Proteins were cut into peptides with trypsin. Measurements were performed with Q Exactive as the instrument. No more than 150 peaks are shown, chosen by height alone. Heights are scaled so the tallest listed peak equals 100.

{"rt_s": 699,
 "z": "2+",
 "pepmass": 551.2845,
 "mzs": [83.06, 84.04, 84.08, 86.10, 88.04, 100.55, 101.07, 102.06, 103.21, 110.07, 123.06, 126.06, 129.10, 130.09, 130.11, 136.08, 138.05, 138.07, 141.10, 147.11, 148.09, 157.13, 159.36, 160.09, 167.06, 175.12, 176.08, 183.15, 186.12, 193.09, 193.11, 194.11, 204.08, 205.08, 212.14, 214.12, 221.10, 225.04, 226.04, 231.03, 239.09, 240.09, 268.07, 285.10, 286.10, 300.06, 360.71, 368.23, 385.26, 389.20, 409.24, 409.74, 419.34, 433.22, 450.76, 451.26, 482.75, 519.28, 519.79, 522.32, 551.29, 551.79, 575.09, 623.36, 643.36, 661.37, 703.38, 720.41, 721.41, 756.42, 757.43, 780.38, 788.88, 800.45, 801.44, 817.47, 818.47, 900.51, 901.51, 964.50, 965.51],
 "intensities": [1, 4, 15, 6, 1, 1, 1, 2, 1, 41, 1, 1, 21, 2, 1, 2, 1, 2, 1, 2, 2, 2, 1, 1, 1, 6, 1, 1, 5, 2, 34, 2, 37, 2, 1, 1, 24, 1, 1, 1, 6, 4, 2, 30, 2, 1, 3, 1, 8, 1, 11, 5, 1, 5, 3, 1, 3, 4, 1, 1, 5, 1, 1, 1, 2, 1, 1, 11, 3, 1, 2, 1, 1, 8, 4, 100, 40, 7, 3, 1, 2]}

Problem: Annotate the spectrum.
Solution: 175.12 -> y1 +R | 385.26 -> y3 +PI | 522.32 -> y4 +H | 623.36 -> y5 +T | 720.41 -> y6 +P | 360.71 -> y6 2+ | 817.47 -> y7 +P | 409.24 -> y7 2+ | 964.50 -> y8 +M[Oxidation] | 482.75 -> y8 2+ | 285.10 -> b2 +HM[Oxidation] | 368.23 -> y3-NH3 | 800.45 -> y7-NH3 | 900.51 -> y8-CH4SO | 450.76 -> y8-CH4SO 2+ | 221.10 -> b2-CH4SO | 519.28 -> prec-CH4SO 2+ | 551.29 -> prec 2+ | 433.22 -> int(PPTH) | 643.36 -> int(PPTHPI) | 86.10 -> imm. L/I | 110.07 -> imm. H | 286.10 -> b2 13C | 409.74 -> y7 2+ 13C | 451.26 -> y8-CH4SO 2+ 13C | 519.79 -> prec-CH4SO 2+ 13C | 551.79 -> prec 2+ 13C | 818.47 -> y7 13C | 901.51 -> y8-CH4SO 13C

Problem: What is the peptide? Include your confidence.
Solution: HM[Oxidation]PPTHPIR
How sure: 99%
Other contenders: none found

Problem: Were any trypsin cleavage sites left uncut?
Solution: No site was missed.

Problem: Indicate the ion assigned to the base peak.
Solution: The signal at m/z 817.47 is annotated y7: the last 7 residues (PPTHPIR), charge 1+.

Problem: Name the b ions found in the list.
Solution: b2.